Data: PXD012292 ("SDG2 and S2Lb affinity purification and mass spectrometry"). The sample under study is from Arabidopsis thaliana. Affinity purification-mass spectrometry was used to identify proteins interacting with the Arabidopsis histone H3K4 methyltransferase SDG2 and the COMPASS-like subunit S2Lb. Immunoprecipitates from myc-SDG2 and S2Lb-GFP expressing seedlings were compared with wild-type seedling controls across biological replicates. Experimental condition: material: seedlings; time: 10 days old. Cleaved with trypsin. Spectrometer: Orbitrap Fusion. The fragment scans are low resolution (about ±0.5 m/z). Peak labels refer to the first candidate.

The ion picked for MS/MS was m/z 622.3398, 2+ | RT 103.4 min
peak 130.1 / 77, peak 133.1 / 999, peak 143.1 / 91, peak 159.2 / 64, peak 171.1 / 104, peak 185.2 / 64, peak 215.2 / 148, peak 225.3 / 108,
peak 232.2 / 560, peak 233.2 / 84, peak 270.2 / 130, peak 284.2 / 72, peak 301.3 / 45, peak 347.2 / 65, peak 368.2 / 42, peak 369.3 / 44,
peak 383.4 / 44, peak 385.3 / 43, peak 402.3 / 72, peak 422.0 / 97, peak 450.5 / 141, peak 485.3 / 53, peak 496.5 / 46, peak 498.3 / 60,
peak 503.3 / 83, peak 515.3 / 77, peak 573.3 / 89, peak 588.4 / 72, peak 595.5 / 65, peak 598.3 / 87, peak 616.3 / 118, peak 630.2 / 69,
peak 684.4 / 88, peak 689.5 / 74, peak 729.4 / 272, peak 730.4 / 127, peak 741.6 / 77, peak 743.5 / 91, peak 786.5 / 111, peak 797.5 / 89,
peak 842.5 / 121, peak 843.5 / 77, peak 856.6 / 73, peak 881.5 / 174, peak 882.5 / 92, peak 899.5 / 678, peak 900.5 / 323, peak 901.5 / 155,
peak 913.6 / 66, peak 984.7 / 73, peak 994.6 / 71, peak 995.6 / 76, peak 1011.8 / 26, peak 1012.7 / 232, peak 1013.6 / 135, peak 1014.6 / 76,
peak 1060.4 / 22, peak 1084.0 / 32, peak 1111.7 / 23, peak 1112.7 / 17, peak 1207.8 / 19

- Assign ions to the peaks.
  y1 133.1, a2 143.1, b2 171.1, y2-NH3 215.2, y2 232.2, b3 270.2, y4-NH3 385.3, y5-NH3 498.3, y5 515.3, a6 588.4, b6-H2O 598.3, b6 616.3, b7 729.4, b7 iso1 730.4, y7 743.5, y8-NH3 797.5, b8 842.5, b8 iso1 843.5, b9-H2O 881.5, b9-H2O iso1 882.5, b9 899.5, b9 iso1 900.5, a10 984.7, b10-H2O 994.6, b10-NH3 995.6, b10 1012.7, b10 iso1 1013.6, b11 1111.7

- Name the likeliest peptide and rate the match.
  LGVC(+57.02)ADLLGLVN
Est. probability: 99%

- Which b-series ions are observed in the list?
  b2, b3, b6, b7, b8, b9, b10 and b11.

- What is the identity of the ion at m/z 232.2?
  Identity of m/z 232.2: y2 - the last 2 residues (VN), charge 1+.